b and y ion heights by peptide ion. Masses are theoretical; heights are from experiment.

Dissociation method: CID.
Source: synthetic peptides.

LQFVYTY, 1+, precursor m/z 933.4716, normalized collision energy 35
283.129 40 y2
389.218 320 b3
446.192 110 y3
488.287 540 b4
545.261 120 y4
651.350 900 b5
692.329 290 y5
752.398 1000 b6

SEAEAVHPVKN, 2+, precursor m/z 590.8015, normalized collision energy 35
217.082 190 b2
261.156 280 y2
288.119 70 b3
347.206 60 y6^2
360.224 30 y3
362.667 50 b7^2
382.724 170 y7^2
417.162 260 b4
457.277 1000 y4
460.727 80 b9^2
482.764 690 y9^2
488.199 140 b5
524.775 150 b10^2
547.285 50 y10^2
693.404 250 y6
724.326 710 b7
764.441 240 y7
821.379 30 b8
893.484 100 y8
920.447 380 b9
964.521 370 y9

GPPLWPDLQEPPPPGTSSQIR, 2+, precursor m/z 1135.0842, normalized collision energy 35
365.218 50 b4
416.262 20 y3
503.294 30 y4
520.280 10 y10^2
551.298 480 b5
568.807 40 y11^2
590.326 50 y5
633.328 10 y12^2
648.350 40 b6
691.373 40 y6
697.357 20 y13^2
748.395 40 y7
753.899 40 y14^2
763.377 90 b7
811.413 10 y15^2
845.448 150 y8
859.939 120 y16^2
876.461 110 b8
942.500 310 y9
952.979 430 y17^2
1004.520 210 b9
1039.553 320 y10
1058.047 190 y19^2
1106.573 120 y20^2
1136.606 30 y11
1230.615 70 b11
1265.648 250 y12
1327.668 50 b12
1393.707 180 y13
1424.721 50 b13
1506.791 250 y14
1521.774 20 b14
1578.795 20 b15
1621.818 50 y15
1679.843 30 b16
1718.871 1000 y16
1904.950 70 y17
1981.965 10 b19

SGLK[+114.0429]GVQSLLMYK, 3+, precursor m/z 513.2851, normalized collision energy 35
147.113 10 y1
250.645 60 b4^2
258.145 170 b3
277.654 70 y4^2
279.156 20 b5^2
310.176 190 y2
328.690 470 b6^2
334.196 50 y5^2
377.712 170 y6^2
392.719 770 b7^2
436.235 130 b8^2
441.217 990 y3
491.276 170 y8^2
492.777 410 b9^2
500.283 390 b4
519.786 10 y9^2
549.319 180 b10^2
554.301 1000 y4
557.304 90 b5
614.840 190 b11^2
640.855 350 y10^2
656.373 850 b6
667.385 330 y5
696.371 160 b12^2
697.397 190 y11^2
725.908 50 y12^2
754.417 990 y6
784.431 120 b7
871.463 40 b8
882.475 290 y7
984.547 10 b9
1038.565 10 y9

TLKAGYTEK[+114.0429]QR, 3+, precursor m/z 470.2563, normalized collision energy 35
175.119 90 y1
215.139 180 b2
273.161 100 y3^2
303.178 360 y2
317.682 20 b6^2
337.683 60 y4^2
343.234 40 b3
368.205 70 b7^2
388.206 220 y5^2
414.271 80 b4
432.727 880 b8^2
498.249 40 y7^2
533.767 100 y8^2
545.315 560 y3
553.796 300 b9^2
597.815 1000 y9^2
617.825 130 b10^2
634.356 180 b6
654.357 50 y10^2
674.358 150 y4
735.404 50 b7
775.406 40 y5
864.446 50 b8

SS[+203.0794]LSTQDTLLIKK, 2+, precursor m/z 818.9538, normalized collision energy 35
275.208 160 y2
388.292 90 y3
479.800 10 y8^2
501.376 100 y4
530.324 40 y9^2
573.840 320 y10^2
614.460 110 y5
630.382 260 y11^2
679.314 20 b5
715.508 1000 y6
775.438 100 y12^2
807.373 20 b6
830.535 120 y7
922.400 130 b7
958.593 130 y8
1023.448 40 b8
1059.641 210 y9
1146.673 190 y10
1259.757 50 y11
1490.795 20 b12

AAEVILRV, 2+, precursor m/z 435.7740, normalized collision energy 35
143.081 50 b2
272.124 80 b3
274.187 130 y2
364.737 130 y6^2
371.193 190 b4
377.235 1000 b7^2
387.271 210 y3
484.277 150 b5
500.355 290 y4
597.361 100 b6
599.424 150 y5
728.466 100 y6
753.462 380 b7

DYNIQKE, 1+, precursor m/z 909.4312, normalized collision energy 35
276.155 100 y2
279.098 150 b2
393.140 560 b3
404.214 280 y3
506.225 710 b4
517.298 120 y4
631.341 230 y5
634.283 190 b5
762.378 60 b6
794.404 1000 y6

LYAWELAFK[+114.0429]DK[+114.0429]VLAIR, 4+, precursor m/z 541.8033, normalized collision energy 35
236.666 10 y4^2
277.155 80 b2
288.203 20 y2
348.192 10 b3
359.240 100 y3
407.269 50 y6^2
439.926 40 y9^3
463.605 50 y10^3
464.782 40 y7^2
472.324 220 y4
501.300 40 y11^3
564.963 10 b12^3
571.393 90 y5
585.851 100 y8^2
602.658 20 b13^3
606.340 90 y13^3
630.019 1000 y14^3
659.385 190 y9^2
663.314 70 b5
664.031 30 b15^3
676.338 10 b10^2
684.374 170 y15^3
694.904 120 y10^2
751.446 70 y11^2
776.398 80 b6
797.407 10 b11^2
815.967 40 y12^2
846.941 40 b12^2
847.435 70 b7

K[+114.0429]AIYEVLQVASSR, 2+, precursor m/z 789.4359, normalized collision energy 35
262.151 40 y2
314.182 190 b2
349.183 260 y3
409.724 40 b6^2
420.220 450 y4
427.266 600 b3
519.289 390 y5
576.306 10 y10^2
590.330 250 b4
647.347 510 y6
702.380 20 b12^2
719.372 220 b5
760.431 560 y7
818.441 270 b6
859.500 400 y8
931.525 300 b7
988.542 480 y9
1059.583 180 b8
1151.605 1000 y10
1158.652 290 b9
1229.689 230 b10
1264.690 500 y11
1316.721 40 b11
1335.727 50 y12
1403.753 20 b12

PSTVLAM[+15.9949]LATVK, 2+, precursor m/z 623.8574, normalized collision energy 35
185.092 30 b2
246.181 50 y2
286.140 60 b3
347.229 470 y3
385.208 190 b4
418.266 170 y4
431.757 80 y8^2
481.291 40 y9^2
498.292 240 b5
531.350 130 y5
569.329 100 b6
575.331 10 y11^2
678.385 290 y6
716.365 70 b7
749.423 970 y7
829.449 120 b8
862.507 1000 y8
900.486 370 b9
961.575 270 y9
1001.534 70 b10
1062.623 290 y10
1100.602 40 b11
1149.655 120 y11